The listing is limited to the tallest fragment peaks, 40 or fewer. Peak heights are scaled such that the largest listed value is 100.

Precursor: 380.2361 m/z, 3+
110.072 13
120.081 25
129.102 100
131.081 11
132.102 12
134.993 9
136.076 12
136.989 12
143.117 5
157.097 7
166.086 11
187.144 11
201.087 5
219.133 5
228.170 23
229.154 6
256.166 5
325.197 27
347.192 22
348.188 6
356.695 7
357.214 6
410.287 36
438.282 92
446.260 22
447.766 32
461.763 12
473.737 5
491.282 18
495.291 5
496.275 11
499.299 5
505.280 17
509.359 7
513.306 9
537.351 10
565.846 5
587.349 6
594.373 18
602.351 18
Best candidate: RPALVGVVKEA
How sure: 0.99
Chemical formula: C51H91N15O14
Explained intensity: 40%
Protein match: GrpE protein homolog 1, mitochondrial (GRPEL1, Q9HAV7)
Protein's organism: Homo sapiens
Residues whose order the peaks leave open: R1-A3, K9-A11
Peak annotations:
| m/z | ion |
|---|---|
| 201.09 | y2-H2O+ |
| 256.17 | internal-VGV |
| 325.20 | b3+ |
| 347.19 | y3+ |
| 357.21 | internal-VKE |
| 410.29 | a4+ |
| 438.28 | b4+ |
| 446.26 | y4+ |
| 509.36 | a5+ |
| 537.35 | b5+ |
| 594.37 | b6+ |
| 602.35 | y6+ |

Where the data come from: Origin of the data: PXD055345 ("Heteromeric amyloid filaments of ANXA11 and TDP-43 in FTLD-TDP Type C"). Sample: Homo sapiens. Sample details: material: prefrontal cortex, sarkosyl-insoluble filament extract; clinical group: FTLD-TDP type C; extract: sarkosyl-insoluble, chymotrypsin digest; fraction: 4. The digest was prepared with chymotrypsin. Instrument: Q Exactive Plus (fragmentation by HCD).